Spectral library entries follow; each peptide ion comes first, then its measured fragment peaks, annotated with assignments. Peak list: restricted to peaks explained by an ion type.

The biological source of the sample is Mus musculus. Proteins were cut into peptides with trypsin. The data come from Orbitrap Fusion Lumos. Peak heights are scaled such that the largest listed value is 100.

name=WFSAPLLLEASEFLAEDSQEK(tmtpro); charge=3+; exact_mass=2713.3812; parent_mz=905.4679
#1 120.080 -> I=32 imm F
#2 159.091 -> I=11 imm W
#3 183.149 -> I=7 int. PL-CO
#4 199.071 -> I=5 int. SE-H2O
#5 201.086 -> I=8 int. EA
#6 211.144 -> I=12 int. PL
#7 216.097 -> I=5 int. SQ
#8 217.081 -> I=8 int. SE
#9 258.107 -> I=10 int. QE
#10 305.214 -> I=13 tag ion
#11 306.160 -> I=15 a2
#12 316.113 -> I=7 int. AED
#13 324.228 -> I=15 int. PLL
#14 334.155 -> I=10 b2
#15 364.150 -> I=5 int. SEF
#16 421.186 -> I=6 b3
#17 437.311 -> I=8 int. PLLL
#18 451.319 -> I=100 y1
#19 562.351 -> I=9 y2-H2O
#20 580.362 -> I=53 y2
#21 637.391 -> I=5 int. PLLLEA
#22 691.394 -> I=11 y3-NH3
#23 708.420 -> I=16 y3
#24 795.453 -> I=26 y4
#25 892.462 -> I=7 y5-H2O
#26 910.479 -> I=21 y5
#27 1039.523 -> I=14 y6
#28 1110.558 -> I=23 y7
#29 1223.644 -> I=5 y8
Confidence in the match: very strong

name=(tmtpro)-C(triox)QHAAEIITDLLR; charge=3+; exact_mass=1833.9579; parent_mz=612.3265
#1 110.071 -> I=34 imm H
#2 175.119 -> I=20 y1
#3 209.103 -> I=6 int. HA
#4 243.134 -> I=4 int. EI
#5 266.124 -> I=6 int. QH
#6 271.176 -> I=4 y2-NH3
#7 288.203 -> I=6 y2
#8 305.214 -> I=24 tag ion
#9 330.166 -> I=7 int. ITD
#10 337.162 -> I=6 int. QHA
#11 401.287 -> I=30 y3
#12 443.249 -> I=4 int. IITD
#13 456.208 -> I=7 b1
#14 516.314 -> I=8 y4
#15 584.267 -> I=23 b2
#16 617.361 -> I=27 y5
#17 681.386 -> I=5 y12-H2O^2
#18 693.331 -> I=23 a3
#19 704.299 -> I=9 b3-NH3
#20 721.325 -> I=100 b3
#21 730.445 -> I=38 y6
#22 764.367 -> I=10 a4
#23 792.362 -> I=33 b4
#24 843.529 -> I=36 y7
#25 863.400 -> I=9 b5
#26 954.562 -> I=6 y8-H2O
#27 972.571 -> I=42 y8
#28 992.442 -> I=15 b6
#29 1043.608 -> I=51 y9
#30 1114.645 -> I=43 y10
#31 1251.704 -> I=4 y11
Confidence in the match: strong

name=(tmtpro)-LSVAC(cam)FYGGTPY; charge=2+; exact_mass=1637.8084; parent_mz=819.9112
#1 120.080 -> I=71 imm F
#2 136.075 -> I=64 imm Y
#3 181.097 -> I=8 int. TP-H2O
#4 199.107 -> I=7 int. TP
#5 279.133 -> I=100 y2
#6 305.214 -> I=49 tag ion
#7 390.303 -> I=14 a1
#8 418.298 -> I=41 b1
#9 419.191 -> I=8 y4-H2O
#10 476.214 -> I=6 y5-H2O
#11 487.319 -> I=7 b2-H2O
#12 505.330 -> I=44 b2
#13 576.404 -> I=9 a3
#14 586.387 -> I=10 b3-H2O
#15 604.398 -> I=38 b3
#16 675.435 -> I=59 b4
#17 807.472 -> I=17 a5
#18 835.467 -> I=58 b5
#19 954.540 -> I=10 a6
#20 982.534 -> I=25 b6
#21 1145.594 -> I=7 b7
Confidence in the match: very strong

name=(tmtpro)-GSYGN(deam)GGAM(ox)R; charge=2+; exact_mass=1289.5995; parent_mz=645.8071
#1 112.087 -> I=2 imm R-NH3
#2 136.075 -> I=2 imm Y
#3 158.092 -> I=5 y1-NH3
#4 175.119 -> I=15 y1
#5 258.156 -> I=2 y2-CH4SO
#6 305.214 -> I=4 tag ion
#7 362.235 -> I=5 b1
#8 386.214 -> I=2 y4-CH4SO
#9 421.272 -> I=3 a2
#10 443.236 -> I=100 y5-CH4SO
#11 449.267 -> I=5 b2
#12 507.234 -> I=11 y5
#13 558.262 -> I=6 y6-CH4SO
#14 584.335 -> I=8 a3
#15 612.330 -> I=6 b3
#16 615.283 -> I=3 y7-CH4SO
#17 669.351 -> I=6 b4
#18 756.383 -> I=5 a5
#19 778.346 -> I=2 y8-CH4SO
#20 784.378 -> I=17 b5
#21 841.399 -> I=3 b6
#22 865.378 -> I=3 y9-CH4SO
#23 898.421 -> I=8 b7
#24 941.462 -> I=4 a8
#25 969.457 -> I=6 b8
#26 1098.478 -> I=9 b9-H2O
Confidence in the match: very strong